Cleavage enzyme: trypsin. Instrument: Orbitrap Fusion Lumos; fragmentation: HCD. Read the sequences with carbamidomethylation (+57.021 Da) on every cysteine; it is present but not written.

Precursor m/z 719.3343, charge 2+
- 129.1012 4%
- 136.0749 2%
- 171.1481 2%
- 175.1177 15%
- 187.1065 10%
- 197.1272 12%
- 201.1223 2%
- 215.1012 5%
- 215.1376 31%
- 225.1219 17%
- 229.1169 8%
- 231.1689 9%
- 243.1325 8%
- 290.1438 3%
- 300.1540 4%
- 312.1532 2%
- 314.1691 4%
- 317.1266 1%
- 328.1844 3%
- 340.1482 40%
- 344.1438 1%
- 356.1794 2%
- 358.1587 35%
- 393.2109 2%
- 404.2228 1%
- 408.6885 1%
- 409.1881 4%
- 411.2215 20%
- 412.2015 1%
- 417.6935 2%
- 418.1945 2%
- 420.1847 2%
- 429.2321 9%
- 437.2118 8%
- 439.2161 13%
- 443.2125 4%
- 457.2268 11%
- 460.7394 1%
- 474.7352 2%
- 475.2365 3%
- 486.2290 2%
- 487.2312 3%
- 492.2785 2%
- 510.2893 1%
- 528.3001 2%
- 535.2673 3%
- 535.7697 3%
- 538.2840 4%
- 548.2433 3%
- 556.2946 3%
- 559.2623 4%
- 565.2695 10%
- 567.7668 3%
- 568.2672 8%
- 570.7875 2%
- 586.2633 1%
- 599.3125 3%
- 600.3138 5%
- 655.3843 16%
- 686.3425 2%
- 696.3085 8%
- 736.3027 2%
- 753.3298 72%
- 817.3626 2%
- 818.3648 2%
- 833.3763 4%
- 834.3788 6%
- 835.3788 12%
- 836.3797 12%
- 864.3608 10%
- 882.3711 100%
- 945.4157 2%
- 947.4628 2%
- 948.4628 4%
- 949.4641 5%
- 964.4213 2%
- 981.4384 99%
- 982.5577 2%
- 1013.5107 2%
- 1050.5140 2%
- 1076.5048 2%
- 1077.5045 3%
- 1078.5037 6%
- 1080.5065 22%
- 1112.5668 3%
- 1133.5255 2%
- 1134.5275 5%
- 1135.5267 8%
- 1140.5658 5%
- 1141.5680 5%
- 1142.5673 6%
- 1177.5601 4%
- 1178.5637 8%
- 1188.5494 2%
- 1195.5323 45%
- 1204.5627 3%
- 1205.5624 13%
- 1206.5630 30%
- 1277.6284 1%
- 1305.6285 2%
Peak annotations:
mz,ion
175.1177,y1+
187.1065,DV-CO internal
201.1223,LD-CO internal
215.1012,DV internal
215.1376,a2+
225.1219,b2-H2O+
229.1169,LD internal
243.1325,b2+
290.1438,y2+
314.1691,DVV internal
317.1266,GMQ internal
328.1844,LDV internal
340.1482,b3-H2O+
358.1587,b3+
420.1847,y3-NH3+
429.2321,a4+
437.2118,y3+
439.2161,b4-H2O+
443.2125,DVVE internal
457.2268,b4+
528.3001,a5+
538.2840,b5-H2O+
548.2433,y4-NH3+
556.2946,b5+
565.2695,y4+
696.3085,y5+
736.3027,y6-NH3+
753.3298,y6+
864.3608,y7-H2O+
882.3711,y7+
964.4213,y8-NH3+
981.4384,y8+
1080.5065,y9+
1195.5323,y10+
Sequence: ELDVVEGMQFDR
Confidence: 99%
Modifications: none
Chemical formula: C61H96N16O22S
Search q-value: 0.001
Measured neutral mass: 1436.654 Da
Peptide ends: one end was not made by the enzyme